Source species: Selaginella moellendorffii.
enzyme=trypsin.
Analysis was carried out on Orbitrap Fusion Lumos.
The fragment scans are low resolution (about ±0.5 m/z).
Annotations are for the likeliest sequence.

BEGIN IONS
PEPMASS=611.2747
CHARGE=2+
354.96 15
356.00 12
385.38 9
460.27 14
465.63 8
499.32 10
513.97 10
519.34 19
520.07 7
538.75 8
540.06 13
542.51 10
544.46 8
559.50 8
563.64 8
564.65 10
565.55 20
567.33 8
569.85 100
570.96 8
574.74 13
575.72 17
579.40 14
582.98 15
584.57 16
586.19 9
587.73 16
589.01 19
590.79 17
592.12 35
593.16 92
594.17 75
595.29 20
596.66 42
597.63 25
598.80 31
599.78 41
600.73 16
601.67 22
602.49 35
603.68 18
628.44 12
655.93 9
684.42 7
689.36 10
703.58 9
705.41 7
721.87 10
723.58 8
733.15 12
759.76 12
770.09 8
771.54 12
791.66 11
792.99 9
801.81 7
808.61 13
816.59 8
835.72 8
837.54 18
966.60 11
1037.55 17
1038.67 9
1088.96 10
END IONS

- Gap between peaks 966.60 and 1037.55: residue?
  A gap of 70.95 fits alanine (A), residue mass 71.04.

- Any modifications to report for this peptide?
  Yes, the peptide bears oxidation on M10.

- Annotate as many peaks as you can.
  602.49 [parent-H2O 2+], 519.34 [y5-H2O or y10 2+], 837.54 [y8], 1037.55 [y10], 628.44 [b6], 966.60 [y9], 499.32 [b5], 385.38 [b4], 1038.67 [y10 isotope], 723.58 [y7], 705.41 [y7-H2O]

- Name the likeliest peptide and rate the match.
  {"ALAENEGDGM[+15.9949]AK": "99%"}

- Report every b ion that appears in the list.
  b4, b5 and b6.